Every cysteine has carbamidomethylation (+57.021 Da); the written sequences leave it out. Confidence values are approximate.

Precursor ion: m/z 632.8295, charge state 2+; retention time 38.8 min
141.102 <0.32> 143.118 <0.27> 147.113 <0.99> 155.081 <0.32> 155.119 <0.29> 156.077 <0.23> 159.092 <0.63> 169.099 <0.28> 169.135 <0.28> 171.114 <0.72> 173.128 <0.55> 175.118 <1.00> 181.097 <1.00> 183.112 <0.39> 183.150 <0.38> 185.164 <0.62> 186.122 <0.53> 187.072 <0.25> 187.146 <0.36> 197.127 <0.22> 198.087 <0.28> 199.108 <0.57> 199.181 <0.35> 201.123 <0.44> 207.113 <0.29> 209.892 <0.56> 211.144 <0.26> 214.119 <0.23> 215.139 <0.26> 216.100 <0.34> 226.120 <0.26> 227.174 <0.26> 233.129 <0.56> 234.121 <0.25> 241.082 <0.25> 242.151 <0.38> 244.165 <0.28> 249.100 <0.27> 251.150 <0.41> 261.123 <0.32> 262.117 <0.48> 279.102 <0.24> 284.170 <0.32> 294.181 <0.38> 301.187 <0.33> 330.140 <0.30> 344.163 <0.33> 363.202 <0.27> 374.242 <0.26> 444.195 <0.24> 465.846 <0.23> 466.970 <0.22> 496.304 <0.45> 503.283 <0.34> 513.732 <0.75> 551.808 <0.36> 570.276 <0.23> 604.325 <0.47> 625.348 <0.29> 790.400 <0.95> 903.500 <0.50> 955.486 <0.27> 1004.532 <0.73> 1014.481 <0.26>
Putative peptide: YPTLWTEQVK, 99%
Modified residues: none
Chemical formula: C60H89N13O17
Theoretical neutral mass: 1263.6499 Da
Precursor mass error: -4.3 ppm
Bonds covered: 7 of 9
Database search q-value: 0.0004
Precursor neutral mass: 1263.644 Da
Marked peaks:
* 147.113 = y1
* 790.400 = y6
* 1004.532 = y8
* 159.092 = Imm-W
* 233.129 = a2
* 903.500 = y7
* 604.325 = y5
* 503.283 = y4
* 344.163 = b3-H2O
* 261.123 = b2
* 374.242 = y3

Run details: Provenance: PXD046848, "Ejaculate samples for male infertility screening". Sample origin: Homo sapiens. Sample details: material: whole ejaculate; clinical group: healthy normozoospermic fertile. The digesting enzyme was trypsin. The instrument in this experiment was Q Exactive HF.